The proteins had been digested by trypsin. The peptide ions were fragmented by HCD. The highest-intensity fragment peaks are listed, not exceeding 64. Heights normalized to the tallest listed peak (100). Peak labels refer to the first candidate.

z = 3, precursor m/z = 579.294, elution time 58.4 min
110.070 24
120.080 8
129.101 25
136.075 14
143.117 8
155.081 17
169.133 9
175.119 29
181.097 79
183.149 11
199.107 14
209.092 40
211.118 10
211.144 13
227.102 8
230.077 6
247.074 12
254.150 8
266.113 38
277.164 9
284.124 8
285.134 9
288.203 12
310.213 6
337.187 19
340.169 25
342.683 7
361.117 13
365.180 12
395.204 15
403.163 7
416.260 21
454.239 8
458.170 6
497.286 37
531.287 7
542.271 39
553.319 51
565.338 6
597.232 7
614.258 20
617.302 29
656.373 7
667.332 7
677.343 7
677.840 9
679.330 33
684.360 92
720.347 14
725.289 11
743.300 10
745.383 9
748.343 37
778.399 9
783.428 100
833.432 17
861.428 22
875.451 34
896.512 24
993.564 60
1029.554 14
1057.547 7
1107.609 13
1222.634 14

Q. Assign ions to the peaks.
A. 110.070 = H immonium | 155.081 = PG internal | 175.119 = y1 | 183.149 = PL-CO internal | 199.107 = a2 | 209.092 = b2-H2O | 211.144 = PL internal | 227.102 = b2 | 230.077 = DN internal | 247.074 = MD internal | 254.150 = PGV internal | 266.113 = b3-H2O | 277.164 = y4++ | 284.124 = b3 | 288.203 = y2 | 310.213 = PLV internal | 342.683 = y5++ | 361.117 = MDN internal | 365.180 = b4-H2O | 403.163 = GVMD internal | 416.260 = y3 | 458.170 = MDNP internal | 497.286 = y8++ | 553.319 = y4 | 614.258 = PGVMDN internal | 667.332 = y5-NH3 | 677.343 = y11++ | 677.840 = y11++ 13C | 684.360 = y5 | 725.289 = b7-H2O | 743.300 = b7 | 783.428 = y6 | 896.512 = y7 | 993.564 = y8 | 1107.609 = y9 | 1222.634 = y10

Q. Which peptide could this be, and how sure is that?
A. [Acetyl]-SPGVMDNPLVMHQLR
Reliability: very strong, 99%

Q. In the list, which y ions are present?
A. y1, y2, y3, y4, y5, y6, y7, y8, y9, y10 and y11.

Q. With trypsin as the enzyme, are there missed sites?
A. Zero.